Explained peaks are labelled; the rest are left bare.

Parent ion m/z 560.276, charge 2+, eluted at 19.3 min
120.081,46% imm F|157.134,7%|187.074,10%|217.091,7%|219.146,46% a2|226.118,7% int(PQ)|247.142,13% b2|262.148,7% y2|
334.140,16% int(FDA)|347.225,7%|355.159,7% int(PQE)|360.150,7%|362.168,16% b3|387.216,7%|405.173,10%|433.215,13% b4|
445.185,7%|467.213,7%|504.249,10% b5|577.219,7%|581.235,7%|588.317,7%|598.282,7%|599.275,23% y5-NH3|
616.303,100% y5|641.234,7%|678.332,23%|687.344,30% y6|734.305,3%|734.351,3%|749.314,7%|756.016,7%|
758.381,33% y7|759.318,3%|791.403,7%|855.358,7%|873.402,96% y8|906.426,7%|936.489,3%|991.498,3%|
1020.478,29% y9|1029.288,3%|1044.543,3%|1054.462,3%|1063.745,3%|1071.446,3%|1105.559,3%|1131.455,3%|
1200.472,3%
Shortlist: {"VFDAAPQESR": "99%"}
Chemical formula: C48H74N14O17 | Calculated mass: 1118.5356 Da | Matched intensity: 72% | Species: Cicer arietinum | Order not fixed by the main ion series: P6-E8, S9-R10

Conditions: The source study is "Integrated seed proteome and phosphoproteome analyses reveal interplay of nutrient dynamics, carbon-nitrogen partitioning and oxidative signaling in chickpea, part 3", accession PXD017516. The sample originates from Cicer arietinum. Peptides were generated by digestion with trypsin. Data acquired on TripleTOF 6600.